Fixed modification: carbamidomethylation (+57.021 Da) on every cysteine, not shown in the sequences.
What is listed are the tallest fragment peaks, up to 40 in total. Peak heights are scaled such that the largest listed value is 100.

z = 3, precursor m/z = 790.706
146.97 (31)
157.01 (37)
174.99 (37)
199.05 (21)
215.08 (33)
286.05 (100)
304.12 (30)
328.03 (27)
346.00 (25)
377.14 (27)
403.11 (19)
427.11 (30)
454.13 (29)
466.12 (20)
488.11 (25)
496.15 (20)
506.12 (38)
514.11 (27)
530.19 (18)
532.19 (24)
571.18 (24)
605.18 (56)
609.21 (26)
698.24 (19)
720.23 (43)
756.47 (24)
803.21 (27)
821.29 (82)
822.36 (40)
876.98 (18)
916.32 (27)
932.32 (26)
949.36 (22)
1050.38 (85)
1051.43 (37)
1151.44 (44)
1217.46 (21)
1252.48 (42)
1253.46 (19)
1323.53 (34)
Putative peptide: SSEVSVDETLATTTQTDVETEK
Estimated probability: 0.99
Not ruled out: n/a
PTMs: none; Theoretical neutral mass: 2369.0969 Da; Bonds covered: 14 of 21; Taxon: Trichodesmium erythraeum; Observed mass: 2369.096 Da; Residues whose order the peaks leave open: S5-L10, T20-E21
Labelled peaks: 286.05 is b3-H2O | 1050.38 is y9 | 821.29 is y7 | 605.18 is y5 | 1151.44 is y10 | 720.23 is y6 | 1252.48 is y11 | 822.36 is y7 isotope | 506.12 is y4 | 1051.43 is y9 isotope | 157.01 is b2-H2O | 174.99 is b2 | 1323.53 is y12 | 146.97 is y1 | 304.12 is b3 | 377.14 is y3 | 916.32 is b9-H2O | 803.21 is y7-H2O | 488.11 is y4-H2O | 571.18 is b6-H2O | 949.36 is y8 | 1253.46 is y11 isotope | 403.11 is b4

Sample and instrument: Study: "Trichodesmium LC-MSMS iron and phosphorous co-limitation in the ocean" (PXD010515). The biological material was derived from Trichodesmium erythraeum IMS101. Experimental condition: strain: IMS101. enzyme=trypsin. Run on Orbitrap Fusion. MS2 resolution: low (0.5 m/z tolerance).